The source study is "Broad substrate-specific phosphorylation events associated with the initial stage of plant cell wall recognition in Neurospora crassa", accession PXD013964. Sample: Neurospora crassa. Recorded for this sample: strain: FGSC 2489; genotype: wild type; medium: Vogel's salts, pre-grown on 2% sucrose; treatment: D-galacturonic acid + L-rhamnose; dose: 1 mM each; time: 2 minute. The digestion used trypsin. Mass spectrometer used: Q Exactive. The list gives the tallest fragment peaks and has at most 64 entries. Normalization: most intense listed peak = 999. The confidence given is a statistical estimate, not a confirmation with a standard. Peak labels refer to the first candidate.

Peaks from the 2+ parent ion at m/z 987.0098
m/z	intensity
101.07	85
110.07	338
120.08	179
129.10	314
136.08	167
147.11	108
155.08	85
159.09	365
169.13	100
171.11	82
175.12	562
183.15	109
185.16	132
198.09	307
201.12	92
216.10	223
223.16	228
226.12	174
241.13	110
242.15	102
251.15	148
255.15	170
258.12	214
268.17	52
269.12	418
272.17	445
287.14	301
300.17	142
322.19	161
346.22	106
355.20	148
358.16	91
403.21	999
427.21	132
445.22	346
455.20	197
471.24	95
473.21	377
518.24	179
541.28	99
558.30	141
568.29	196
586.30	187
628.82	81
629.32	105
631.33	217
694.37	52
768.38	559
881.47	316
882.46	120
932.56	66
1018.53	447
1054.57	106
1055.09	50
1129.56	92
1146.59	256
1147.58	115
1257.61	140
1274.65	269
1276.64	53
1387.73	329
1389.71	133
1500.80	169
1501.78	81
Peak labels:
  175.12 y1 +R
  272.17 y2 +P
  403.21 y3 +M
  518.24 y4 +D
  631.33 y5 +L
  768.38 y6 +H
  881.47 y7 +L
  1018.53 y8 +H
  1146.59 y9 +Q
  1274.65 y10 +Q
  1387.73 y11 +I
  694.37 y11^2
  1500.80 y12 +I
  216.10 b3 +GGT
  287.14 b4 +A
  473.21 b5 +W
  586.30 b6 +I
  255.15 y2-NH3
  1129.56 y9-NH3
  1257.61 y10-NH3
  628.82 y10-H2O^2
  629.32 y10-NH3^2
  198.09 b3-H2O
  269.12 b4-H2O
  455.20 b5-H2O
  568.29 b6-H2O
  445.22 a5
  558.30 a6
  223.16 int HL-CO
  242.15 int IQ
  251.15 int HL
  258.12 int AW
  300.17 int WI
  101.07 imm(Q)
  110.07 imm(H)
  159.09 imm(W)
Suggested sequence: GGTAWIIQQHLHLDMPR 99%
Mods: none | Chemical formula: C88H137N27O23S | Share of listed intensity explained: 75% | Cleavages seen: 14 of 16 | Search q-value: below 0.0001 | Source protein: 2-isopropylmalate synthase (leu-4, Q7SFM2) | Neutral mass: 1972.005 Da | Residues whose order the peaks leave open: G1-T3